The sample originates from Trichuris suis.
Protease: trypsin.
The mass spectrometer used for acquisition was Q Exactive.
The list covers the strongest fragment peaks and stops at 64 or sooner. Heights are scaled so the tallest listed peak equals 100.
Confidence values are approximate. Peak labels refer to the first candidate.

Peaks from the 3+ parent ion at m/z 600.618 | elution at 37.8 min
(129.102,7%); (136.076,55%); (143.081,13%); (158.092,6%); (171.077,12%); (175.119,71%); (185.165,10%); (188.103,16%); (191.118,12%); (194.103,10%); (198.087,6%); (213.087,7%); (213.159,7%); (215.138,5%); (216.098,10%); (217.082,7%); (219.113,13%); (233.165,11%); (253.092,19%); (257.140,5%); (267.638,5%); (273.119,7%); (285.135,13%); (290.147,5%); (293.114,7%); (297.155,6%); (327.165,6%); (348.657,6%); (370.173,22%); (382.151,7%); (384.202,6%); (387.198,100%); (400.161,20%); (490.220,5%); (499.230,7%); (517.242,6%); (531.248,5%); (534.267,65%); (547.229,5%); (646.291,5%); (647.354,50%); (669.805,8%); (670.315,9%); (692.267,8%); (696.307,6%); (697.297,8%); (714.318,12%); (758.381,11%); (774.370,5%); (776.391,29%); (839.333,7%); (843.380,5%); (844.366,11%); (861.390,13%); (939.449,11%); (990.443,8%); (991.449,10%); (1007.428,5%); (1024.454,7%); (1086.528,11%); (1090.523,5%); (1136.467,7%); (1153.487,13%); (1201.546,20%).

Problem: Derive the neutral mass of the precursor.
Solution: Using (m/z − 1.00728) × 3, the mass is 1798.832 Da.

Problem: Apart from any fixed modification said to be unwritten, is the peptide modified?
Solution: No, none.

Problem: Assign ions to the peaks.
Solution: 387.198 = y3+, 175.119 = y1+, 534.267 = y4+, 136.076 = imm. Y, 647.354 = y5+, 776.391 = y6+, 370.173 = y3-NH3+, 400.161 = int FHD, 1201.546 = y9+, 253.092 = int HD, 188.103 = a2+, 1153.487 = b9+, 285.135 = int FH, 861.390 = b7+, 714.318 = b6+, 939.449 = y7+, 758.381 = y6-H2O+, 844.366 = b7-NH3+, 1086.528 = y8+, 194.103 = y3++, 216.098 = b2+, 669.805 = y10++, 697.297 = b6-NH3+, 1136.467 = b9-NH3+, 293.114 = int YE, 213.087 = int PD, 499.230 = int VFHD, 273.119 = y2-NH3+, 1024.454 = b8+, 696.307 = b6-H2O+, 297.155 = b3-H2O+, 517.242 = y4-NH3+, 158.092 = y1-NH3+, 348.657 = b6-H2O++, 198.087 = b2-H2O+, 384.202 = int VFH, 290.147 = y2+, 267.638 = y4++, 547.229 = int FHDF, 843.380 = b7-H2O+, 257.140 = int FH-CO, 1007.428 = b8-NH3+

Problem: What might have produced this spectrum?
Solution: NTVFHDFYELFPDR (prob. 0.99)

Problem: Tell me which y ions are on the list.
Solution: y1, y2, y3, y4, y5, y6, y7, y8, y9 and y10.